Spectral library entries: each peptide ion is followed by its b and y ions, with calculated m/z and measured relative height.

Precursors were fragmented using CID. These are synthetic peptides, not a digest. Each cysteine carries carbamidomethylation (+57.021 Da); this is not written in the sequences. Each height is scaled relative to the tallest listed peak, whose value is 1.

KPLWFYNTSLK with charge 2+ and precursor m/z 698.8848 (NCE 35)
226.155 -- 0.08 b2
260.197 -- 0.04 y2
339.239 -- 0.07 b3
347.229 -- 0.03 y3
448.277 -- 0.05 y4
525.318 -- 0.16 b4
529.769 -- 0.04 y8^2+
562.320 -- 0.11 y5
569.290 -- 0.01 b9^2+
586.311 -- 0.01 y9^2+
625.832 -- 0.03 b10^2+
634.837 -- 0.42 y10^2+
672.387 -- 0.09 b5
725.383 -- 0.19 y6
835.450 -- 0.05 b6
872.451 -- 0.54 y7
949.493 -- 0.04 b7
1050.541 -- 0.05 b8
1058.531 -- 1.00 y8
1137.573 -- 0.12 b9
1171.615 -- 0.46 y9
1250.657 -- 0.26 b10
1268.667 -- 0.57 y10

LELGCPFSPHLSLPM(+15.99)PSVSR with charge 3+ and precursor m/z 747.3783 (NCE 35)
243.134 -- 0.09 b2
356.218 -- 0.04 b3
395.200 -- 0.07 y7^2+
413.239 -- 0.01 b4
451.742 -- 0.01 y8^2+
545.304 -- 0.11 y5
569.771 -- 0.03 b10^2+
573.270 -- 0.10 b5
620.329 -- 0.04 y11^2+
626.313 -- 0.02 b11^2+
668.856 -- 0.11 y12^2+
669.829 -- 0.05 b12^2+
692.340 -- 0.01 y6
712.372 -- 0.15 y13^2+
726.371 -- 0.16 b13^2+
785.906 -- 0.02 y14^2+
789.392 -- 0.23 y7
817.391 -- 0.04 b7
834.432 -- 1.00 y15^2+
848.415 -- 0.02 b15^2+
902.476 -- 0.03 y8
904.423 -- 0.03 b8
914.448 -- 0.17 y16^2+
942.958 -- 0.52 y17^2+
989.508 -- 0.05 y9
999.500 -- 0.80 y18^2+
1001.476 -- 0.02 b9
1064.022 -- 0.04 y19^2+
1102.593 -- 0.01 y10
1451.735 -- 0.02 b13

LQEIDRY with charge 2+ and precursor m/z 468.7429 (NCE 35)
182.081 -- 0.01 y1
242.150 -- 0.21 b2
338.182 -- 0.12 y2
371.193 -- 0.09 b3
378.206 -- 0.10 b6^2+
412.201 -- 0.05 y6^2+
453.209 -- 0.10 y3
484.277 -- 0.02 b4
566.293 -- 0.24 y4
599.304 -- 0.07 b5
695.336 -- 1.00 y5
755.405 -- 0.02 b6
823.394 -- 0.01 y6

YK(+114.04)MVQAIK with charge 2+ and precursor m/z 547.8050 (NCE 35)
260.197 -- 0.04 y2
318.662 -- 0.01 b4^2+
331.234 -- 0.10 y3
406.208 -- 0.21 b2
418.210 -- 0.02 b6^2+
459.293 -- 0.13 y4
466.273 -- 0.18 y7^2+
537.249 -- 0.10 b3
558.361 -- 0.16 y5
636.317 -- 0.08 b4
689.401 -- 1.00 y6
764.376 -- 0.07 b5
835.413 -- 0.12 b6
931.539 -- 0.06 y7
948.497 -- 0.22 b7

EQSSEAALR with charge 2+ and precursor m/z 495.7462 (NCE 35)
175.119 -- 0.31 y1
258.108 -- 0.09 b2
288.203 -- 0.77 y2
359.240 -- 0.60 y3
367.196 -- 0.09 y7^2+
430.277 -- 1.00 y4
431.225 -- 0.49 y8^2+
432.173 -- 0.17 b4
559.320 -- 0.46 y5
561.215 -- 0.03 b5
632.252 -- 0.09 b6
646.352 -- 0.29 y6
703.289 -- 0.03 b7
733.384 -- 0.57 y7
816.373 -- 0.06 b8
861.442 -- 0.66 y8

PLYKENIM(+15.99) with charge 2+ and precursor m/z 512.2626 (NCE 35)
166.053 -- 0.18 y1
211.144 -- 0.24 b2
279.137 -- 0.08 y2
373.198 -- 0.01 b6^2+
374.207 -- 0.07 b3
393.180 -- 0.02 y3
407.194 -- 0.03 y6^2+
429.740 -- 0.13 b7^2+
463.736 -- 0.02 y7^2+
502.302 -- 0.02 b4
522.223 -- 0.01 y4
631.345 -- 0.03 b5
650.318 -- 0.15 y5
745.388 -- 0.07 b6
813.381 -- 1.00 y6
858.472 -- 0.38 b7
926.465 -- 0.12 y7

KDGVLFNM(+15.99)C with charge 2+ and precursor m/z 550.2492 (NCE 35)
179.048 -- 0.13 y1
244.129 -- 0.20 b2
301.151 -- 0.01 b3
326.084 -- 0.34 y2
400.219 -- 0.60 b4
440.127 -- 0.99 y3
461.229 -- 0.20 b8^2+
513.303 -- 1.00 b5
587.195 -- 0.86 y4
660.372 -- 0.99 b6
700.279 -- 0.89 y5
774.414 -- 0.17 b7
799.348 -- 0.03 y6
856.369 -- 0.07 y7
921.450 -- 0.43 b8

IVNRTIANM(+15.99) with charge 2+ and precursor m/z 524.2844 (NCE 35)
166.053 -- 0.17 y1
213.160 -- 0.14 b2
280.096 -- 0.37 y2
327.203 -- 0.02 b3
351.133 -- 0.46 y3
418.208 -- 0.02 y7^2+
464.217 -- 0.09 y4
467.742 -- 0.05 y8^2+
483.304 -- 0.20 b4
565.265 -- 0.06 y5
584.352 -- 0.12 b5
697.436 -- 1.00 b6
721.366 -- 0.04 y6
768.473 -- 0.76 b7
835.409 -- 0.46 y7
882.516 -- 0.41 b8
934.477 -- 0.02 y8